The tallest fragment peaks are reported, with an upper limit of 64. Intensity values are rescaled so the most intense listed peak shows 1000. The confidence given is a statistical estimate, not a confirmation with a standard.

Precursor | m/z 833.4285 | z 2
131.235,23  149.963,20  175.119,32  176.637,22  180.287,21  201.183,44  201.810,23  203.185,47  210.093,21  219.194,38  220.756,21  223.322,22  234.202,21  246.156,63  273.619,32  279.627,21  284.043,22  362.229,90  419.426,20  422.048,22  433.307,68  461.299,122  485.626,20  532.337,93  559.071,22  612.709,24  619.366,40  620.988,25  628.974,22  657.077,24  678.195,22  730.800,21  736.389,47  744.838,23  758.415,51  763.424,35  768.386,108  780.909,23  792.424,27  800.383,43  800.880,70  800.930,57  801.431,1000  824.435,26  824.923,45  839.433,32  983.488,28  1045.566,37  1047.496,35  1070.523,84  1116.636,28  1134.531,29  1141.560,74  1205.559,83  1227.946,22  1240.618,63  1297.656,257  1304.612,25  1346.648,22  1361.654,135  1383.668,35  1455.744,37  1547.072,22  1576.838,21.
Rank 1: [iTRAQ8plex]-GVASGSPANVM[Oxidation]EAR
ID confidence: secure, 98%
Molecular formula: C61[13C]7H116N21[15N]O24S; Monoisotopic mass: 1664.8459 Da; Share of listed intensity explained: 56%; Backbone bonds with an ion: 8 of 13
Peak labels: y(1) +R = 175.119 | y(2) +A = 246.156 | y(10) = 1047.496 | y(11) +S = 1134.531 | y(12) +A = 1205.559 | y(13) +V = 1304.612 | b(1) +[iTRAQ8plex]-G = 362.229 | b(2) +V = 461.299 | b(3) +A = 532.337 | b(4) +S = 619.366 | b(6) +GS = 763.424 | b(9) +PAN = 1045.566 | y(8)-CH4SO = 839.433 | y(10)-CH4SO = 983.488 | y(11)-CH4SO = 1070.523 | y(12)-CH4SO = 1141.560 | y(13)-CH4SO = 1240.618 | a(2) = 433.307 | prec-CH4SO^2 = 801.431 | prec-H2O^2 = 824.435 | prec-NH3^2 = 824.923

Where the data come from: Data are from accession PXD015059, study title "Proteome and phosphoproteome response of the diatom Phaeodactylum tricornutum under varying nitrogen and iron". The sample under study is from Phaeodactylum tricornutum. The sample: material: cells; fraction: fraction 4. For these measurements the instrument was LTQ Orbitrap Velos.